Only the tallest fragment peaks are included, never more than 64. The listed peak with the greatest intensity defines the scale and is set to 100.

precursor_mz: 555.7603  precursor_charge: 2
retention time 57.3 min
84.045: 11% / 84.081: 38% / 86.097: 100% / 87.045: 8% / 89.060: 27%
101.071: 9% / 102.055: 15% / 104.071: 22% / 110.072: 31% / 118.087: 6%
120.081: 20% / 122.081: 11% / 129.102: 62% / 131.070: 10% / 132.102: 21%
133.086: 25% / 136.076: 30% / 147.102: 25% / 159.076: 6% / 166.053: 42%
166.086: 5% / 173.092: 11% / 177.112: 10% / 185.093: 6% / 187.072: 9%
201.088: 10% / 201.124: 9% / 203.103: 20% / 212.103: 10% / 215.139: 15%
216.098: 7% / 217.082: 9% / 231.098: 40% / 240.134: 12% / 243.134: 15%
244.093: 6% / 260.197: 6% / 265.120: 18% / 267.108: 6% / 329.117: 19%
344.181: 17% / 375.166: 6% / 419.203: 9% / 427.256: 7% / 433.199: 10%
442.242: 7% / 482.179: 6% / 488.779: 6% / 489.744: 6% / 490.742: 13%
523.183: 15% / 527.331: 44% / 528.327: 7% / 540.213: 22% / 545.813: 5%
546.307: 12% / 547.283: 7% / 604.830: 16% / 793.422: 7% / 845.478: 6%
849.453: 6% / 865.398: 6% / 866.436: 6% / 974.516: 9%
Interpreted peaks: {"y1": 166.053, "y2": 329.117, "y4": 540.213, "b2": 231.098, "b3": 344.181, "y2-CH4SO": 265.120, "y4-NH3": 523.183, "a2": 203.103, "PNY internal": 375.166, "Imm-E-H2O": 84.045, "Imm-L/I": 86.097, "Imm-E": 102.055, "Imm-Y": 136.076}
ID: TEIINPNYM(+15.99)
P(correct): 0.99
Chemical formula: C48H75N11O17S | Monoisotopic mass: 1109.5063 Da | Error: -0.2 ppm | Intensity explained: 35% | Bond coverage: 5 of 8 | From protein: Phosphatidylinositol 3,4,5-trisphosphate 5-phosphatase 1 (INPP5D, Q92835) | Location: 908-916 | Observed mass: 1109.506 Da | Residues whose order the peaks leave open: T1-E2, I4-N5, P6-N7

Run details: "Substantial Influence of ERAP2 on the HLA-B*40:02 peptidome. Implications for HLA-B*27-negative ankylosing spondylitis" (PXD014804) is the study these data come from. Sampled organism(s): Homo sapiens. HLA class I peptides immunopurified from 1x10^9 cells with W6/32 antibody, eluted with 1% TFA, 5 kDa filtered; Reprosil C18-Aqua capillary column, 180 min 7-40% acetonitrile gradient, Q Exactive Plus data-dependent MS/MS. Conditions of this sample: strain: HMy2.C1R transfected with HLA-B*40:02; material: B lymphoblastoid cells; extract: HLA class I-bound peptides (W6/32 immunoaffinity, acid elution). Measurement was carried out with no protease digestion. Fragmentation mode: HCD.